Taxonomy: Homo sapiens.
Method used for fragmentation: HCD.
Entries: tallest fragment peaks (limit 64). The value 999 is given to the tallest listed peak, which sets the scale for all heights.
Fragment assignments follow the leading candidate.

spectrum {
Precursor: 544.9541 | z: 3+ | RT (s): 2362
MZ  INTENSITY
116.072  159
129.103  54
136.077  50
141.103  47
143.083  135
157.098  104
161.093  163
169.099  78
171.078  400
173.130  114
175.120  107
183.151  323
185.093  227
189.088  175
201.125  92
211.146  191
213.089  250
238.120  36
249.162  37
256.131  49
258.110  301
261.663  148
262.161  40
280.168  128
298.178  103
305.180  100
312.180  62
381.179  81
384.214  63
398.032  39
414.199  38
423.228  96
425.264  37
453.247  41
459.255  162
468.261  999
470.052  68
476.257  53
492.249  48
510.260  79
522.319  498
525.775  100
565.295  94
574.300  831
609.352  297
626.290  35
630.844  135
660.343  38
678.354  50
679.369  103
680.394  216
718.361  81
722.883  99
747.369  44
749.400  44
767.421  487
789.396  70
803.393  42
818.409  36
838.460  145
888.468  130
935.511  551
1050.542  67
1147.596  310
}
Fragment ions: y1 +R 175.120, y2 +H 312.180, y3 +L 425.264, y4 +P 522.319, y4(2+) 261.663, y5 +S 609.352, y5(2+) 305.180, y6 +A 680.394, y7 +S 767.421, y7(2+) 384.214, y8 +A 838.460, y9 +P 935.511, y9(2+) 468.261, y10 +D 1050.542, y10(2+) 525.775, y11 +P 1147.596, y11(2+) 574.300, y12(2+) +L 630.844, y13(2+) +P 679.369, y13(3+) 453.247, y14(2+) +S 722.883, b2 +ST 189.088, y9-18(2+) 459.255, b2-18 171.078, b3-18 258.110, a2 161.093, int(PA-28) 141.103, int(SP-28) 157.098, int(PA) 169.099, int(PL-28) 183.151, int(SP) 185.093, int(PL) 211.146, int(PD) 213.089, int(PAS-18) 238.120, int(PAS) 256.131, int(SPL-18) 280.168, int(SPL) 298.178, int(PDPA) 381.179, int(PASAS) 414.199, int(PLPD) 423.228
Plausible peptides:
1) STSPLPDPASASPLHR, confident
Modifications: none; Elemental formula: C70H113N21O24; Precursor error: +8.4 ppm; Intensity explained: 84%; Source protein: Down syndrome critical region protein 4 (DSCR4, P56555); Species: Homo sapiens; Order not fixed by the main ion series: S1-T2